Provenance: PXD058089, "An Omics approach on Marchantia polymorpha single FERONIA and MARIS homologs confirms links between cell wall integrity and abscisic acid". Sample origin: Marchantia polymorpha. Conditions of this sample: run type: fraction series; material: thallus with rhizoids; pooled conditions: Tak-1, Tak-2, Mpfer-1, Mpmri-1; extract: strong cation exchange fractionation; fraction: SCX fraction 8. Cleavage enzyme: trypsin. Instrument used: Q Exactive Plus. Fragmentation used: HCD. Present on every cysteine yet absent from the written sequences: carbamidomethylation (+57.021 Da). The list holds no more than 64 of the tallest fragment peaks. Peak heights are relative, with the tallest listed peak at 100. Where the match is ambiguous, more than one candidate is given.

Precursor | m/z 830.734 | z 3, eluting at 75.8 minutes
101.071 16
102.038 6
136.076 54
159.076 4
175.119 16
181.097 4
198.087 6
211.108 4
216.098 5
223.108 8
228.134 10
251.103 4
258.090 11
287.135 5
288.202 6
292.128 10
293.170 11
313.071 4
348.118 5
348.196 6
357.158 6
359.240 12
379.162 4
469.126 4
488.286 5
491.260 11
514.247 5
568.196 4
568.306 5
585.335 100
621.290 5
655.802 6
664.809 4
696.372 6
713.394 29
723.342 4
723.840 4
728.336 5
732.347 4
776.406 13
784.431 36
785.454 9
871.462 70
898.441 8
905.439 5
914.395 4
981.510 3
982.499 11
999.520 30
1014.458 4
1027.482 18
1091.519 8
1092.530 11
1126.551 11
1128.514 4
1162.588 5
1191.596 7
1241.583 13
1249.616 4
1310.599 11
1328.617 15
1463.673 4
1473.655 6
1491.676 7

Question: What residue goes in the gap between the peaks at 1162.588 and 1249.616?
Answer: The distance between the peaks is 87.028, which fits the residue mass of serine (S), 87.032.

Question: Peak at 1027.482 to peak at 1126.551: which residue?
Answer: With a residue mass of 99.068, valine (V) matches the gap of 99.069.

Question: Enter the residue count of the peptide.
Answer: The peptide has 22 residues.

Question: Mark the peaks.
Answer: 175.119 is y1 +R; 288.202 is y2 +L; 359.240 is y3 +A; 488.286 is y4 +E; 585.335 is y5 +P; 293.170 is y5 2+; 713.394 is y6 +Q; 784.431 is y7 +A; 871.462 is y8 +S; 999.520 is y9 +Q; 1162.588 is y10 +Y; 1249.616 is y11 +S; 228.134 is b2 +IN; 728.336 is b6; 898.441 is b8 +GL; 1027.482 is b9 +E; 514.247 is b9 2+; 1126.551 is b10 +V; 1241.583 is b11 +D; 621.290 is b11 2+; 1328.617 is b12 +S; 664.809 is b12 2+; 1491.676 is b13 +Y; 568.306 is y5-NH3; 696.372 is y6-NH3; 348.196 is y6-H2O 2+; 981.510 is y9-H2O; 982.499 is y9-NH3; 491.260 is y9-H2O 2+; 723.840 is y13-NH3 2+; 211.108 is b2-NH3; 1310.599 is b12-H2O; 655.802 is b12-H2O 2+; 1473.655 is b13-H2O; 1463.673 is a13; 159.076 is int. SA; 198.087 is int. QS-H2O; 216.098 is int. QS; 223.108 is int. SY-CO; 251.103 is int. SY; 287.135 is int. QSA; 292.128 is int. YQ; 379.162 is int. SYQ; 101.071 is imm(Q); 136.076 is imm(Y)

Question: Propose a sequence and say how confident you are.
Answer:
  INSFEHGLEVDSYQSAQPEALR (prob. 99%)

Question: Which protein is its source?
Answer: AtTam37 zinc finger domain-containing protein (Mp_3g10630, A0AAF6AZF2), residues 367 to 388; number of other genes with the same peptide: 1.

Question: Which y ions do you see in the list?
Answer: y1, y2, y3, y4, y5, y6, y7, y8, y9, y10 and y11.

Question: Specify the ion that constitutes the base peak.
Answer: The signal at m/z 585.335 corresponds to y5, namely the last 5 residues (PEALR), charge 1+.

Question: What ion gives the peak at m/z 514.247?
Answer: Assignment for m/z 514.247: b9 2+, i.e. the first 9 residues (INSFEHGLE), charge 2+.